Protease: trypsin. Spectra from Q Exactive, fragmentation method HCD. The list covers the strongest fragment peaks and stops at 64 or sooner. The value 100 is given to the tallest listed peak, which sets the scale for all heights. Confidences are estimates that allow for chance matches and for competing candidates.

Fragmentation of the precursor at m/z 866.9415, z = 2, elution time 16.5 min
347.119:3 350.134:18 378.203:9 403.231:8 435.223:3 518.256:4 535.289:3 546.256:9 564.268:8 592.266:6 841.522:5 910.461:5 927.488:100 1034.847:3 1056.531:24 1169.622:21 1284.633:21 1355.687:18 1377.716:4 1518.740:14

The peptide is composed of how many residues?
The peptide has 15 residues.

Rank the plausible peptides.
TIYADLEPNVVDEVR
Assignment confidence: 0.99

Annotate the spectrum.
{"y(8)": 927.488, "y(9)": 1056.531, "y(11)": 1284.633, "y(10)": 1169.622, "y(12)": 1355.687, "YAD internal": 350.134, "y(13)": 1518.740, "b(3)": 378.203, "b(5)-H2O": 546.256, "y(3)": 403.231, "b(5)": 564.268, "y(8)-NH3": 910.461, "y(4)": 518.256}

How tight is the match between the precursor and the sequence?
The error is +0.3 ppm relative to the theoretical m/z of 866.9412.